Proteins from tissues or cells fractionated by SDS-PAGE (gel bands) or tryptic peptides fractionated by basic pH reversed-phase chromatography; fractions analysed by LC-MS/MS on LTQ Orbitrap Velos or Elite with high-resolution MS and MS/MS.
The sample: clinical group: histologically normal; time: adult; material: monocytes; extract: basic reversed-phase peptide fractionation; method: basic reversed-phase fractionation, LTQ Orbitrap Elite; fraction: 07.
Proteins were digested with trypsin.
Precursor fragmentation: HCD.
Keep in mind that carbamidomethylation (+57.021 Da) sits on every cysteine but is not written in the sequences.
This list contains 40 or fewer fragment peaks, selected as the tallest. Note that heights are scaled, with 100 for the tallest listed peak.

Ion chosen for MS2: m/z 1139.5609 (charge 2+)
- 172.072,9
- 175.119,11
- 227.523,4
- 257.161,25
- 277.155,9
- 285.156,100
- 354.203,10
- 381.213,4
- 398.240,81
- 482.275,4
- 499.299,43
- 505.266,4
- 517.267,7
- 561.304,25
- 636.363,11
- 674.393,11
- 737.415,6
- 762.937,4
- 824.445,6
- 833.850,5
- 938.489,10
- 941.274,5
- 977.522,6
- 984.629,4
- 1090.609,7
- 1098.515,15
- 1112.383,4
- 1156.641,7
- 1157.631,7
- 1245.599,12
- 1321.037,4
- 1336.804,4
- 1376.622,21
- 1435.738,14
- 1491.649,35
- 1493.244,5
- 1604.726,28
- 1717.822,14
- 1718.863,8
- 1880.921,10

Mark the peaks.
b2 at 172.072, y1 at 175.119, a3 at 257.161, internal IY at 277.155, b3 at 285.156, b4 at 398.240, y4-NH3 at 482.275, y4 at 499.299, internal YLLD at 505.266, b5 at 561.304, y5 at 636.363, b6 at 674.393, y6 at 737.415, y7 at 824.445, y8 at 938.489, y9 at 1098.515, y11 at 1376.622, y12 at 1491.649, y13 at 1604.726, y14 at 1717.822

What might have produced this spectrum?
1. (+43.01)-GALIYLLDMFCNSTHPQVR, very strong

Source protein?
DnaJ homolog subfamily C member 13 (DNAJC13, O75165), residues 1854 to 1872.